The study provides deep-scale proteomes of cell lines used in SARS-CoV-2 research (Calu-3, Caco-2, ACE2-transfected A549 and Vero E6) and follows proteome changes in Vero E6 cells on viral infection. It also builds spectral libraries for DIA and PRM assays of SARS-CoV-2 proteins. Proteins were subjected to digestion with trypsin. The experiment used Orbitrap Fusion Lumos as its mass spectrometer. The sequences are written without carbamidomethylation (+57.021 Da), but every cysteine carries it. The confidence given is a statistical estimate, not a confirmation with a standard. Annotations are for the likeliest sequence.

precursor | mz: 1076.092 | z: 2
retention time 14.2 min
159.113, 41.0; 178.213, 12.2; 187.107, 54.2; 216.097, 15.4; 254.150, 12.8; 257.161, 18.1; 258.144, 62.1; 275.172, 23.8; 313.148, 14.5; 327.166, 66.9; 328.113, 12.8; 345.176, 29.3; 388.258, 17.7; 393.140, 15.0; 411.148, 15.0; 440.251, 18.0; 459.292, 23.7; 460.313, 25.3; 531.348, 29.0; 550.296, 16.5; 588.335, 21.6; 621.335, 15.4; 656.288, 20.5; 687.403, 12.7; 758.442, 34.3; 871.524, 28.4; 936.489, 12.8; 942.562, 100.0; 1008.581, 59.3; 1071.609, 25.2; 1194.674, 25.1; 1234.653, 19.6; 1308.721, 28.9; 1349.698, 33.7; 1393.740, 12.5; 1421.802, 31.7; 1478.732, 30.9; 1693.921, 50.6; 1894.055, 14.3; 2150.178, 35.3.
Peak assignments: {"275.17": "y2 +QK", "388.26": "y3 +L", "459.29": "y4 +A", "588.34": "y5 +E", "687.40": "y6 +V", "758.44": "y7 +A", "871.52": "y8 +L", "1008.58": "y9 +H", "1194.67": "y11 +SV", "1308.72": "y12 +N", "1421.80": "y13 +L", "1693.92": "y16 +GNT", "1894.06": "y18 +SI", "187.11": "b2 +SV", "258.14": "b3 +A", "345.18": "b4 +S", "1393.74": "b14", "257.16": "y2-H2O", "327.17": "b4-H2O", "440.25": "b5-H2O", "159.11": "a2", "216.10": "NT internal"}
Sequence: SVASIGNTLNSVHLAVEALQK
Posterior probability: 0.50
Alternatives: SVASIGNTLNSVHLAVEAIQK (prob. 0.50)
The sequence fits with Ile and with Leu.